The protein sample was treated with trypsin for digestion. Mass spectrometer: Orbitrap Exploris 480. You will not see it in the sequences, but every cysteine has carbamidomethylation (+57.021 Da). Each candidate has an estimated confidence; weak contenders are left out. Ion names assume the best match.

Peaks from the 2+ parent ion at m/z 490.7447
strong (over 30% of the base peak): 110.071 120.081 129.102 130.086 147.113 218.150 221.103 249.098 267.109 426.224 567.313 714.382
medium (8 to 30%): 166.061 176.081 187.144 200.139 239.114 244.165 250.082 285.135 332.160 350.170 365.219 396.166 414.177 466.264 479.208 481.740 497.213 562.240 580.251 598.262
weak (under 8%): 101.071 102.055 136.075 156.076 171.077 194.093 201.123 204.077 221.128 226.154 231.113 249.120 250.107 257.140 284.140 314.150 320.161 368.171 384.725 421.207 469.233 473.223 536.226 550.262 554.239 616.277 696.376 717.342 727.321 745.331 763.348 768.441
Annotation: 102.055 a1, 110.071 Imm-H, 120.081 Imm-F, 129.102 y1-H2O, 130.086 y1-NH3, 147.113 y1, 200.139 y2-H2O, 201.123 y2-NH3, 218.150 y2, 239.114 a2, 249.098 b2-H2O, 257.140 int(HF-CO), 267.109 b2, 285.135 int(HF), 320.161 int(TFA), 332.160 int(FTT-H2O), 350.170 int(FTT), 365.219 y3, 396.166 b3-H2O, 414.177 b3, 421.207 int(TTFA), 426.224 y7²⁺, 466.264 y4, 481.740 precursor-H2O²⁺, 497.213 b4-H2O, 567.313 y5, 598.262 b5-H2O, 616.277 b5, 696.376 y6-H2O, 714.382 y6, 745.331 b6-H2O, 763.348 b6
Rank 1: EHFTTFAK
Confidence: very strong
Formula: C46H65N11O13 | Theoretical neutral mass: 979.4763 Da | Precursor error: -1.5 ppm | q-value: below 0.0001 | Precursor neutral mass: 979.475 Da